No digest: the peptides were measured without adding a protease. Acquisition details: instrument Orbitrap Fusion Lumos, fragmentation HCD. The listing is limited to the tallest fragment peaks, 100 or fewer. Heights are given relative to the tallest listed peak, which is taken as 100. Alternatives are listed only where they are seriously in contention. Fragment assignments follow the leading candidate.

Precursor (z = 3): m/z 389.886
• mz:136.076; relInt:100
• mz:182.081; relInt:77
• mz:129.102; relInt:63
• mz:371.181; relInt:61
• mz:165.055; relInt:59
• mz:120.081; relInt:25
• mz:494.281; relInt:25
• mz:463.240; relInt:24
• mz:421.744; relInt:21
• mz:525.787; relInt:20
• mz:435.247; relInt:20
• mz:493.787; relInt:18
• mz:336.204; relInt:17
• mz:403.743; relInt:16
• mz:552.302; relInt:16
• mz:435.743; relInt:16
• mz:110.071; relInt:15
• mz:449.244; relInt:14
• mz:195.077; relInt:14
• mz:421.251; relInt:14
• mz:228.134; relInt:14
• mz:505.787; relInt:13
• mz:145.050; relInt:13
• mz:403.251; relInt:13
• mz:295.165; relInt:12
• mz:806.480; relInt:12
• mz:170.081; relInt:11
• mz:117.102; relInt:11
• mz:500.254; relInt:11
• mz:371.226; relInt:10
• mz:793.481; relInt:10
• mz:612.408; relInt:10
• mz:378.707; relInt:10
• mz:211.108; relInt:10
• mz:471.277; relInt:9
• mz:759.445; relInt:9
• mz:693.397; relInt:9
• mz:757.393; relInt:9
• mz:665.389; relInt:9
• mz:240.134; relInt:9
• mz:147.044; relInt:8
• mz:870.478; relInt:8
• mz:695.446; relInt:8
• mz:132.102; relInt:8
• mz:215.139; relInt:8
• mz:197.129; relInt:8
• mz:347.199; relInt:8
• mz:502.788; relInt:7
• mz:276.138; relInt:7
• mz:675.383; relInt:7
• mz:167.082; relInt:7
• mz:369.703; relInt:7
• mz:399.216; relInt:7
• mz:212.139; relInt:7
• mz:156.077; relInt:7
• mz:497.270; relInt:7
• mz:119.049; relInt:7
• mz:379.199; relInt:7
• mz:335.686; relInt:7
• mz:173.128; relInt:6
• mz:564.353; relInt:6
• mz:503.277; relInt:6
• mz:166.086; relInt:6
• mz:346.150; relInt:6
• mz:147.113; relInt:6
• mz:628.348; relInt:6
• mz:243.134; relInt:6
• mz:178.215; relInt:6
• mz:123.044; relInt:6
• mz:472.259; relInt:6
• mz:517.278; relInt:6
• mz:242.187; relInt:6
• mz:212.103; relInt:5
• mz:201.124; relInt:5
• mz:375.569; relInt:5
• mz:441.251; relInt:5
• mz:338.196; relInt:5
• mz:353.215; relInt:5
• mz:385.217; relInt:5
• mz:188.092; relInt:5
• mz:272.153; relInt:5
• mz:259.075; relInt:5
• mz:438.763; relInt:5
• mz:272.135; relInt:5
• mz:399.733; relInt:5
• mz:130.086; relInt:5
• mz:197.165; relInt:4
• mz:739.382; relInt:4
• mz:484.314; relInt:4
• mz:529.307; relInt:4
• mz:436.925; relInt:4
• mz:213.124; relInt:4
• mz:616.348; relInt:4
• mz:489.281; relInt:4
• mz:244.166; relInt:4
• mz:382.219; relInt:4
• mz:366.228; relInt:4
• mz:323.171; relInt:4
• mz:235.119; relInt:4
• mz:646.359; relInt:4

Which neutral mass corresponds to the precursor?
1166.636 Da, from (m/z − 1.00728) × 3.

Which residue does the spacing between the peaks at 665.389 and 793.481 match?
With a residue mass of 128.095, lysine (K) matches the gap of 128.092.

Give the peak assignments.
136.076: immonium Y
182.081: y1
211.108: b2-NH3
228.134: b2
295.165: y2
371.226: int(IKE)
484.314: int(IKEL)
493.787: b8++
517.278: int(QM[Oxidation]KI)
525.787: y8-H2O++
552.302: y4
616.348: b5
665.389: y5
793.481: y6

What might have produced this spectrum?
#1 VQM[Oxidation]KIKELY, probability 99%